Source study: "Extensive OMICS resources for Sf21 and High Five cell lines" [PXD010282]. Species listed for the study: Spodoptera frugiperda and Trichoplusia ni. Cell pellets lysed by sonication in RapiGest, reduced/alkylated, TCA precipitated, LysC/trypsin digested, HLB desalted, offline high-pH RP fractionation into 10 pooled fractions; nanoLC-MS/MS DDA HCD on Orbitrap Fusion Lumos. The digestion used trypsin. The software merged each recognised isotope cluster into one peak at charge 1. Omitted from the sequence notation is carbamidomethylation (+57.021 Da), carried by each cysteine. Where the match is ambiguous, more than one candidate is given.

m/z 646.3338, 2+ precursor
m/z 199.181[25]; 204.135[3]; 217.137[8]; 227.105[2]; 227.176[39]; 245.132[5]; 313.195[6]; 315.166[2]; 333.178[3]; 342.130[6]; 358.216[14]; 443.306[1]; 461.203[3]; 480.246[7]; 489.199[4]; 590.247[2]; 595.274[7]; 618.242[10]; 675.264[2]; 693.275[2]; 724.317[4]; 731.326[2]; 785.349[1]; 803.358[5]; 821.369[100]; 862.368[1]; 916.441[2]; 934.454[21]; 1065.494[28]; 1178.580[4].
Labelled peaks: 199.181 (a2); 204.135 (y2); 217.137 (int(IM-CO)); 227.105 (int(PE)); 227.176 (b2); 245.132 (int(IM)); 315.166 (y3-H2O); 333.178 (y3); 342.130 (int(PED)); 358.216 (b3); 480.246 (y4); 489.199 (int(PEDF)); 595.274 (y5); 618.242 (int(PEDFE)); 675.264 (int(PEDFEG)); 724.317 (y6); 803.358 (y7-H2O); 821.369 (y7); 916.441 (y8-H2O); 934.454 (y8); 1065.494 (y9); 1178.580 (y10)
Sequence: LIMLPEDFEGK
ID confidence: toss-up
Close rivals: LLMLPEDFEGK, toss-up
Leucine and isoleucine cannot be told apart here.
Observed mass: 1290.653 Da